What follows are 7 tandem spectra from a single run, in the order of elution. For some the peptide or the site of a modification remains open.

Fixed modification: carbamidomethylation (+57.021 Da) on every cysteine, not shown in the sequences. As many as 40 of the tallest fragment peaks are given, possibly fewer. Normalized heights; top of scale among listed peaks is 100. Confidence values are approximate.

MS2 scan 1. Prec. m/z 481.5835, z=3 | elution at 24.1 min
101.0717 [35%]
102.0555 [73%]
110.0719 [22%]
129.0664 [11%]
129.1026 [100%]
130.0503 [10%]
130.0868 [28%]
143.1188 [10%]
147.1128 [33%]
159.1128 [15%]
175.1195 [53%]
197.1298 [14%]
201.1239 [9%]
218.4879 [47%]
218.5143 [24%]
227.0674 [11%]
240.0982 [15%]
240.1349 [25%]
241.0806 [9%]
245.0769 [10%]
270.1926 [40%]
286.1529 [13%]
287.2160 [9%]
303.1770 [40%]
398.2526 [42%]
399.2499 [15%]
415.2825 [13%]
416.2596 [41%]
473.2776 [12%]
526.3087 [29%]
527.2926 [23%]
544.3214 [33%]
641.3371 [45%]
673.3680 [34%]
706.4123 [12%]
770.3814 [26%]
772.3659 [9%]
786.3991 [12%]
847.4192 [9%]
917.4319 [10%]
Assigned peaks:
- y1, 175.1195
- y2, 303.1770
- y3, 416.2596
- y4, 544.3214
- y5, 673.3680
- y7, 917.4319
- b2, 270.1926
- b3, 398.2526
- b4, 526.3087
- b5, 641.3371
- b6, 770.3814
- y2-17, 286.1529
- y4-17, 527.2926
- int(DE-18), 227.0674
- int(DE), 245.0769
- immonium Q, 101.0717
- immonium E, 102.0555
Call: RLQQDEEQLQR
Certainty: very high
Mods: none
Calculated monoisotopic mass: 1441.7274 Da
Matched intensity: 54%
Species: Mus musculus

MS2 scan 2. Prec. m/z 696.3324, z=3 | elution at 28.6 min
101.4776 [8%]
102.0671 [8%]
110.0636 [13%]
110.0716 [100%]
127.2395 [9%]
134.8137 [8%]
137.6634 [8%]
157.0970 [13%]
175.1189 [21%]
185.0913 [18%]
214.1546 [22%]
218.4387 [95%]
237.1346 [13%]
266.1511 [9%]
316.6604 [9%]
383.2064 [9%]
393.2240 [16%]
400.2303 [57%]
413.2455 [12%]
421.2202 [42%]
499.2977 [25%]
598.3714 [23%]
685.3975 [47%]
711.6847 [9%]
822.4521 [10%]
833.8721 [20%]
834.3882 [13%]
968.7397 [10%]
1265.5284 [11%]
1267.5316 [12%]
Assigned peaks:
- y1, 175.1189
- y3, 400.2303
- y4, 499.2977
- y5, 598.3714
- y6, 685.3975
- y7, 822.4521
- b2, 185.0913
- b4, 421.2202
- b12, 1265.5284
- y3-17, 383.2064
- b3-18, 266.1511
- a2, 157.0970
- a4, 393.2240
- int(VH), 237.1346
- immonium H, 110.0716
Call: SPVHPESSEGEEHSVVPQR
Certainty: high
Mods: none
Calculated monoisotopic mass: 2085.9716 Da
Matched intensity: 62%
Species: Mus musculus

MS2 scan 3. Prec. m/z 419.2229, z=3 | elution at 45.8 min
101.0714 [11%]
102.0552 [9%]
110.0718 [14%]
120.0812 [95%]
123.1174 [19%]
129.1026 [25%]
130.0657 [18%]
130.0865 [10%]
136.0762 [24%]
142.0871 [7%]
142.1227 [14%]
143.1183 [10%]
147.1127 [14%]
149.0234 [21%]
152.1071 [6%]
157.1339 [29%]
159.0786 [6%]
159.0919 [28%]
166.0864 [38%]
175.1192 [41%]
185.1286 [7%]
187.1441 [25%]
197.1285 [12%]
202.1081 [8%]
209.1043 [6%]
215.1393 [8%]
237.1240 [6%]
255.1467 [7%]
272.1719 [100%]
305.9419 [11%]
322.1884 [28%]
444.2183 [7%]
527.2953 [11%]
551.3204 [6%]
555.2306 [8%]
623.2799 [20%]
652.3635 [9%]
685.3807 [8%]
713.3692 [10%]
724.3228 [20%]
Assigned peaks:
- y1, 175.1192
- y2, 272.1719
- y4, 444.2183
- b4, 527.2953
- b5, 713.3692
- y2-17, 255.1467
- a1, 102.0552
- a5, 685.3807
- immonium Q, 101.0714
- immonium W, 159.0919
Call: ERIQWVGDPR
Certainty: very high
Mods: none
Calculated monoisotopic mass: 1254.6469 Da
Matched intensity: 31%
Species: Mus musculus

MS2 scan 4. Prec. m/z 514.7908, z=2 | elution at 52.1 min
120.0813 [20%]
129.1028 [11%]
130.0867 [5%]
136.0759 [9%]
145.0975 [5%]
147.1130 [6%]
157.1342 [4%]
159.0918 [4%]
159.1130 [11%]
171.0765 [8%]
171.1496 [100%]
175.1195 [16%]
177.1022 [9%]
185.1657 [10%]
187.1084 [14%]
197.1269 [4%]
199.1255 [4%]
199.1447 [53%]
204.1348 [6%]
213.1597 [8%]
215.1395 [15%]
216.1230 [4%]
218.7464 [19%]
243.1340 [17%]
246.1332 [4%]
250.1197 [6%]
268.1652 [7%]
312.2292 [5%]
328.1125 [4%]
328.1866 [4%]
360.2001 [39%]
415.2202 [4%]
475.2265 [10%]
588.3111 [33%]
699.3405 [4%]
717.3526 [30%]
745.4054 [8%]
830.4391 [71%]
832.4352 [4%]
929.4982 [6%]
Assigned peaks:
- y1, 175.1195
- y3, 360.2001
- y4, 475.2265
- y5, 588.3111
- y6, 717.3526
- y7, 830.4391
- b2, 199.1447
- b3, 312.2292
- y6-18, 699.3405
- a2, 171.1496
- int(VL-28), 185.1657
- int(VL), 213.1597
- int(LE-28), 215.1395
- int(LE), 243.1340
Call: VVLEIDNAR
Certainty: very high
Mods: none
Calculated monoisotopic mass: 1027.5662 Da
Matched intensity: 69%
Species: Mus musculus

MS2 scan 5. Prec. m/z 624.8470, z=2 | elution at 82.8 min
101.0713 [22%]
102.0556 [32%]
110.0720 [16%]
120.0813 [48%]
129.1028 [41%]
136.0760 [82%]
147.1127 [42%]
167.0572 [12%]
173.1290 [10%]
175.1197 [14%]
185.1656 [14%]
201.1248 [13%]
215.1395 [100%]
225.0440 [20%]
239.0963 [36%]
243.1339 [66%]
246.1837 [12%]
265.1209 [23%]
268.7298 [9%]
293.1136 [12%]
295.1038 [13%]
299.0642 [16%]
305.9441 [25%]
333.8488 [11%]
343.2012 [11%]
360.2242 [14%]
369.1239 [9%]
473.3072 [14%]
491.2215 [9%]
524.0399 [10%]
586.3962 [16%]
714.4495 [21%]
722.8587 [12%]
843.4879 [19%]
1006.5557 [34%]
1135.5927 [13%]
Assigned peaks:
- y1, 147.1127
- y2, 246.1837
- y3, 360.2242
- y4, 473.3072
- y5, 586.3962
- y6, 714.4495
- y7, 843.4879
- y8, 1006.5557
- y9, 1135.5927
- b2, 243.1339
- y1-18, 129.1028
- y3-17, 343.2012
- a2, 215.1395
- int(EY), 293.1136
- immonium Q, 101.0713
- immonium E, 102.0556
- immonium Y, 136.0760
Call: LEYEQLLNVK
Certainty: very high
Mods: none
Calculated monoisotopic mass: 1247.6762 Da
Matched intensity: 63%

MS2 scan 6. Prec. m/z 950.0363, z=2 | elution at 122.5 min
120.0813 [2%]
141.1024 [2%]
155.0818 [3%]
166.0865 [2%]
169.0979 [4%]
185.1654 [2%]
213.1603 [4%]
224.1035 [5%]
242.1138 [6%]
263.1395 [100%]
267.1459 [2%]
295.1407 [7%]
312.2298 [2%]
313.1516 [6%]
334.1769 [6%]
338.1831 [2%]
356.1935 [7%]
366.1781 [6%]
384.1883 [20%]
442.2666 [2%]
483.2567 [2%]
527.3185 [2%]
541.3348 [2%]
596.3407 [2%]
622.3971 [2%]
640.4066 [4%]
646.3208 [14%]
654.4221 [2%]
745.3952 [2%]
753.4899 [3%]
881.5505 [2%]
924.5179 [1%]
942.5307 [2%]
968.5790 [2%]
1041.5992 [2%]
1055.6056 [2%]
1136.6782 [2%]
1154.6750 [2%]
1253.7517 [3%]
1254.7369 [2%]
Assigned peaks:
- b7, 596.3407
Call: AAAPVVSVPCIPPHRLSK
Certainty: low

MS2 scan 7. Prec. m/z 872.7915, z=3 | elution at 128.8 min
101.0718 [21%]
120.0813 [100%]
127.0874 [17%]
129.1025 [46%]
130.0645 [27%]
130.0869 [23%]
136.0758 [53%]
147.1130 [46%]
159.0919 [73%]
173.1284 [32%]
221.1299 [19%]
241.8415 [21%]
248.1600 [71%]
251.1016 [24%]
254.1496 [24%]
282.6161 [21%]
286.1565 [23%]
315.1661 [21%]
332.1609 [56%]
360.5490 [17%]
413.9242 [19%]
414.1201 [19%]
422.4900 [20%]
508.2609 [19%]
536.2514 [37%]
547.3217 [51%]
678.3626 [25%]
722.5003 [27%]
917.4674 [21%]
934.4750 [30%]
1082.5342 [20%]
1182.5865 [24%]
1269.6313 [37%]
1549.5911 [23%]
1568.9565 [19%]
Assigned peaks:
- y1, 147.1130
- y2, 248.1600
- y4, 547.3217
- y5, 678.3626
- y7, 934.4750
- y9, 1182.5865
- y10, 1269.6313
- b2, 251.1016
- b4, 536.2514
- y1-18, 129.1025
- y1-17, 130.0869
- y7-17, 917.4674
- b3-18, 332.1609
- int(VW), 286.1565
- int(IGGS), 315.1661
- immonium Q, 101.0718
- immonium F, 120.0813
- immonium Y, 136.0758
- immonium W, 159.0919
Call: YSVWIGGSILASLSTFQQMWITK
Certainty: high
Mods: none
Calculated monoisotopic mass: 2615.3458 Da
Matched intensity: 70%
Species: Mus musculus

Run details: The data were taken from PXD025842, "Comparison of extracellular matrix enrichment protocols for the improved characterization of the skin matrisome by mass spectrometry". The sample was sourced from Mus musculus. The study compares four protocols for enriching extracellular matrix proteins from mouse back skin (compartmental enrichment, chemical decellularization, enzymatic decellularization with phospholipase A2, and detergent solubility profiling) against total skin lysates. Each protocol yields several sequential extraction-buffer fractions plus an insoluble pellet, all analysed by proteomics. Three mice were processed in parallel with all protocols. Skin fractionated by sequential buffers; 10 µg soluble protein or 5 mg pellet reduced, alkylated, PNGase-F deglycosylated, Lys-C/trypsin digested, C18 desalted; LC-MS/MS on Q Exactive HF. The sample: material: back skin; extract: enzymatic decellularization (phospholipase A2). The peptides come from proteins digested with trypsin. Acquisition instrument: Q Exactive HF.